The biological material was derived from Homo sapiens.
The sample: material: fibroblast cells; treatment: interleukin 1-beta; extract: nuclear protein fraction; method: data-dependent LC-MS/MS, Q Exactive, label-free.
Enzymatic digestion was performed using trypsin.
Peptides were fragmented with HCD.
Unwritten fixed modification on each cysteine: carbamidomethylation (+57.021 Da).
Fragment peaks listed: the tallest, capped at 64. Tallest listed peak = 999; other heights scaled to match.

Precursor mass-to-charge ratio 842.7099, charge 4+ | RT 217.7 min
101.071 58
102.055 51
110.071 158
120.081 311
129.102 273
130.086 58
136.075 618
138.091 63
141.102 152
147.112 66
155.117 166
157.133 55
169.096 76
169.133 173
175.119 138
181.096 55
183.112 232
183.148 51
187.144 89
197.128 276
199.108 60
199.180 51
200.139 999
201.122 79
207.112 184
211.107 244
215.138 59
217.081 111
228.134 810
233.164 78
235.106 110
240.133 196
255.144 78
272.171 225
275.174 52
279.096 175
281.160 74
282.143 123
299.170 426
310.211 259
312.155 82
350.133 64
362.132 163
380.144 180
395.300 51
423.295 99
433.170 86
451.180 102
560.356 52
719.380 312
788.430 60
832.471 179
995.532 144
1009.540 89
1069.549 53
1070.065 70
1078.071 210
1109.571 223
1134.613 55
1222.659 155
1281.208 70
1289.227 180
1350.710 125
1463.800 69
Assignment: NLAYDTLPVLIHGNGPTKLQLNYLGNYIPR
Match probability: 90%
Formula: C155H243N41O43 | Precursor mass error: +0.5 ppm | Bond coverage: 14 of 29 | Taxon: Homo sapiens | Precursor neutral mass: 3366.810 Da
Fragment annotation: 175.119 = y1, 272.171 = y2, 719.380 = y6, 832.471 = y7, 995.532 = y8, 1109.571 = y9, 1222.659 = y10, 1350.710 = y11, 1463.800 = y12, 1078.071 = y19^2+, 1134.613 = y20^2+, 1289.227 = y23^2+, 228.134 = b2, 299.170 = b3, 255.144 = y2-NH3, 1069.549 = y19-NH3^2+, 211.107 = b2-NH3, 281.160 = b3-H2O, 282.143 = b3-NH3, 200.139 = a2, 169.133 = PV-CO internal, 181.096 = PT-H2O internal, 187.144 = TL-CO internal, 197.128 = PV internal, 199.108 = PT internal, 207.112 = AY-CO internal, 215.138 = TL internal, 217.081 = DT internal, 235.106 = AY internal, 279.096 = YD internal, 310.211 = LPV internal, 350.133 = AYD internal, 362.132 = YDT-H2O internal, 380.144 = YDT internal, 423.295 = LPVL internal, 451.180 = AYDT internal, 560.356 = PVLIH internal, 101.071 = Q immonium, 110.071 = H immonium, 136.075 = Y immonium